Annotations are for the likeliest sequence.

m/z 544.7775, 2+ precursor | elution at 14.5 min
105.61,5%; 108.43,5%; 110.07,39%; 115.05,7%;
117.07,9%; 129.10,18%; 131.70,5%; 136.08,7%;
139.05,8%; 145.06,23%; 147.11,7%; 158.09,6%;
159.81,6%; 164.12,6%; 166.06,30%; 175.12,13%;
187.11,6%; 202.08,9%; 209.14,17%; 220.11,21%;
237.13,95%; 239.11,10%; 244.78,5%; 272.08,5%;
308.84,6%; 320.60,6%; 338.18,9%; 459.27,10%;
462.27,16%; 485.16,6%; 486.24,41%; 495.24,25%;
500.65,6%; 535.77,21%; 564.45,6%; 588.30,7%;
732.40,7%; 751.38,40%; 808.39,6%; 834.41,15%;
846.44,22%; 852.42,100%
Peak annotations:
175.12: y1
459.27: y4
588.30: y5
751.38: y6
852.42: y7
495.24: y8++
237.13: b2
338.18: b3
158.09: y1-NH3
834.41: y7-H2O
486.24: y8-H2O++
209.14: a2
535.77: p-H2O++
239.11: HT internal
110.07: immonium H
136.08: immonium Y
Suggested sequence: VHTYEAVNR (confidence 99%)
Monoisotopic mass: 1087.5411 Da; Share of listed intensity explained: 64%; Backbone bonds with an ion: 6 of 8; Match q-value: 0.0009; From protein: Possible bifunctional enzyme long-chain acyl-CoA synthase and lipase (Rv1683, O33185); Residues: 473-481; Species: Mycobacterium tuberculosis; Neutral mass: 1087.540 Da; Residues whose order the peaks leave open: A6-N8

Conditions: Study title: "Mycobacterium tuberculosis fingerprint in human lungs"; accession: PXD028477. The study covers Homo sapiens and Mycobacterium tuberculosis H37Rv. Experimental condition: material: exhaled breath condensate; extract: total protein, trypsin digest. For digestion, trypsin was used. Data acquired on Q Exactive HF-X.